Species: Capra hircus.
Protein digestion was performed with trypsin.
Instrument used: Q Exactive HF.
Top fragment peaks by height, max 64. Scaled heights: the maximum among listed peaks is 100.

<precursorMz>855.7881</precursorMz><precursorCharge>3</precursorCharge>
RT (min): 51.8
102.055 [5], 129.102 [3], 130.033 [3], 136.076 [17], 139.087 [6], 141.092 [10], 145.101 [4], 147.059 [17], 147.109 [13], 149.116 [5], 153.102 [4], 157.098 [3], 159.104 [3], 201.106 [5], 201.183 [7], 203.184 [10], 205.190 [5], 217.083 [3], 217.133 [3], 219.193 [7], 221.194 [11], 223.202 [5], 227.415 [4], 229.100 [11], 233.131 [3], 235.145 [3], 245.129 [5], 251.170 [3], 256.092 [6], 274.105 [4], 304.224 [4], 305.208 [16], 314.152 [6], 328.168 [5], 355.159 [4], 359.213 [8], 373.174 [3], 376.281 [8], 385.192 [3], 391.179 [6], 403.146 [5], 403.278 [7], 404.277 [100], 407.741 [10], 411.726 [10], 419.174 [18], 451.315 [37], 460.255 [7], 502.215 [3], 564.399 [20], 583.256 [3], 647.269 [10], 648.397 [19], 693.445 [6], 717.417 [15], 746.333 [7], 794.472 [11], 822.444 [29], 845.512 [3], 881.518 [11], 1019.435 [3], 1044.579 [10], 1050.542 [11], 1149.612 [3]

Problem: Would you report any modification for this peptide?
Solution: Yes. To be listed: an iTRAQ 8-plex tag on the N-terminus, propionamide on C4 and an iTRAQ 8-plex tag on K17.

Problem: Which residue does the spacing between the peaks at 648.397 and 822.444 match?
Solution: The gap amounts to 174.047; the matching residue is cysteine (C) with propionamide at residue mass 174.046.

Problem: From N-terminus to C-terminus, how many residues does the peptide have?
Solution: Peptide length = 17 residues.

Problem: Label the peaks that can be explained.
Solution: 404.277 b(1); 451.315 y(1); 822.444 b(4); 564.399 y(2); 648.397 b(3); 419.174 internal PFC(pam); 136.076 imm(Y); 305.208 whole tag; 1050.542 b(6); 229.100 internal PM; 881.518 y(5); 1044.579 y(6); 376.281 a(1); 746.333 internal PFC(pam)PMV; 693.445 y(3); 328.168 internal PMV; 201.106 internal PM-CO; 102.055 imm(E); 403.146 internal C(pam)PM; 245.129 internal PF; 1149.612 b(7); 502.215 internal C(pam)PMV; 217.133 internal PF-CO

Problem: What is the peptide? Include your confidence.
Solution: (itraq8)-VPFC(pam)PMVGSEVYSTEIK(itraq8) (prob. 90%)

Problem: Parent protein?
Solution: RuvB-like helicase (A0A8C2RTZ9), residues 49 to 65 (not unique: other genes encoding it, 1).

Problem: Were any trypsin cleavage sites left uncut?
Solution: Count: 0.

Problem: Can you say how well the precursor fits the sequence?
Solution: From the calculated m/z, 855.7899, an error of -2.2 ppm follows.